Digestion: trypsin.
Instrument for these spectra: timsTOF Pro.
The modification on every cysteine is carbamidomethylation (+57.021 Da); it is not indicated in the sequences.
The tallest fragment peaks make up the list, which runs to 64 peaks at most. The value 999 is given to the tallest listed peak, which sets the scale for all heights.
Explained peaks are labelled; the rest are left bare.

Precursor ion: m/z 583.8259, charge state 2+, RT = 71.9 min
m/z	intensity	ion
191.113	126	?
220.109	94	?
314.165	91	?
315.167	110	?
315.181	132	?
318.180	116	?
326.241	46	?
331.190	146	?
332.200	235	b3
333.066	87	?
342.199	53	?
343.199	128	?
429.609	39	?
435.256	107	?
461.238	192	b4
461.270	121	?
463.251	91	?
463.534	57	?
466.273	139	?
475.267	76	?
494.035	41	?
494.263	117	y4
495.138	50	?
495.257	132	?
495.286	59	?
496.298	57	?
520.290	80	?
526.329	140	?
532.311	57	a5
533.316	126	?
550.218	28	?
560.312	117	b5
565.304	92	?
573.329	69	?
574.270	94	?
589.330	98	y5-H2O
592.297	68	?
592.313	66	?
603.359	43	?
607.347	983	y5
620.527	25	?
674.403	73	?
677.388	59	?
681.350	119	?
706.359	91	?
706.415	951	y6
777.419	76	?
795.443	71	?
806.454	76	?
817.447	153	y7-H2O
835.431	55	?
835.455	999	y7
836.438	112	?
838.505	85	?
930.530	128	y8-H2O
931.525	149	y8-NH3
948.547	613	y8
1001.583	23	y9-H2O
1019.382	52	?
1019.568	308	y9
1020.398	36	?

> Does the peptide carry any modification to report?
None.

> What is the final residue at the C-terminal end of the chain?
K, that is, lysine.

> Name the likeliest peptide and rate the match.
1. FALEVLYSPK (confidence 99%)

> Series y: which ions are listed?
y4, y5, y6, y7, y8 and y9.